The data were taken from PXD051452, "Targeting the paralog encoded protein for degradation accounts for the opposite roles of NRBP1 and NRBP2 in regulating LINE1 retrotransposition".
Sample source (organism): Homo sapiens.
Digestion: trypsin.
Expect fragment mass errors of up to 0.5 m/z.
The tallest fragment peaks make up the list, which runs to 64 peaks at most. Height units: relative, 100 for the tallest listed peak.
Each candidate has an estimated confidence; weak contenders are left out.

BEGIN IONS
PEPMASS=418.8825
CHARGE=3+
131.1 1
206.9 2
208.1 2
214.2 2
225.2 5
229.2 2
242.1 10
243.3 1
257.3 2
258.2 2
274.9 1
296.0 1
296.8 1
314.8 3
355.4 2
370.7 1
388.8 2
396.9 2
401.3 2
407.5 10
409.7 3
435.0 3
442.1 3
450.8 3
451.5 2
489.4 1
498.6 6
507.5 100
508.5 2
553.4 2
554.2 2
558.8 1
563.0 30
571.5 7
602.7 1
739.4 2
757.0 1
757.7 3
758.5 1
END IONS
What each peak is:
  225.2 b2-NH3
  242.1 b2
  257.3 y2-H2O
  450.8 y7(2+)
  507.5 y8(2+)
  571.5 y9(2+)
  757.7 y6
  758.5 y6 13C
Best match: LQLE(me)ETDHQK, 80%; LQLEE(me)TDHQK, 10%
The doubt is over which residue is modified.
Source protein: Plectin (PLEC, Q15149)
Residues: 2330-2339
Protein's organism: Homo sapiens
Precursor neutral mass: 1253.626 Da